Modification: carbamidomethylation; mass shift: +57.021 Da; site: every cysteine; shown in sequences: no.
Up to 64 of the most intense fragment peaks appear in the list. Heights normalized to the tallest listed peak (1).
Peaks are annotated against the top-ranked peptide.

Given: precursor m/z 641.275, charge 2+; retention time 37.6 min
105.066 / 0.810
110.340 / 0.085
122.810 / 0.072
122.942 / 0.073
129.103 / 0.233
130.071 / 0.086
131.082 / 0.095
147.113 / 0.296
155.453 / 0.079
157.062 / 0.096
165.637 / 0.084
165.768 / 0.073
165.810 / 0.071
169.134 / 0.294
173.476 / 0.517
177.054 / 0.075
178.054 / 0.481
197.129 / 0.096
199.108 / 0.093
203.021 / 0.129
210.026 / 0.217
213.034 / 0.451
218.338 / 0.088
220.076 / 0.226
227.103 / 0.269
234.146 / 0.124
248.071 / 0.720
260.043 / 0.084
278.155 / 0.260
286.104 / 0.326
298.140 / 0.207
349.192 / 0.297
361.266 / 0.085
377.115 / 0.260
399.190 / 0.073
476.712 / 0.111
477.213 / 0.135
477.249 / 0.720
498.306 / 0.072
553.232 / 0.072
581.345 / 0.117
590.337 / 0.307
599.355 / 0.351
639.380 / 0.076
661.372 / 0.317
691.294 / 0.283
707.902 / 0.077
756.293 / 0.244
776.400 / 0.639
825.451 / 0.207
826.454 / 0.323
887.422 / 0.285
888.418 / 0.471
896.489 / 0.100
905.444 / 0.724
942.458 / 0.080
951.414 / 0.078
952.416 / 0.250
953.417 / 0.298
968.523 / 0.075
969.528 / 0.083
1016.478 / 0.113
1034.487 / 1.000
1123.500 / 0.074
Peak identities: 147.11 -> y1; 278.16 -> y2; 349.19 -> y3; 477.25 -> y5; 590.34 -> y6; 661.37 -> y7; 776.40 -> y8; 905.44 -> y9; 1034.49 -> y10; 248.07 -> b2; 377.12 -> b3; 129.10 -> y1-H2O; 888.42 -> y9-NH3; 1016.48 -> y10-H2O; 220.08 -> a2
ID: SCEEDAIGAAMK - 0.99
Modified residues: only the fixed ones
Elemental formula: C50H84N14O21S2
Matched intensity: 43%
Bond coverage: 9 of 11
From protein: Heterodisulfide reductase, iron-sulfur-binding subunit, putative (DVU_0849, Q72DT0)
Protein positions: 509-520
Cleavage: one end was not made by the enzyme

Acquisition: Sample: Nitratidesulfovibrio vulgaris str. Hildenborough. Conditions of this sample: strain: Hildenborough DSM 644; material: whole cell pellet; treatment: no sulfamethoxazole; dose: 0 µM; medium: hydrogen, acetate, sulfate; time: day 31, late stationary phase; extract: tryptic digest of crude extract. Enzymatic digestion was performed using trypsin. MS2 spectra: HCD, acquired on Orbitrap Fusion.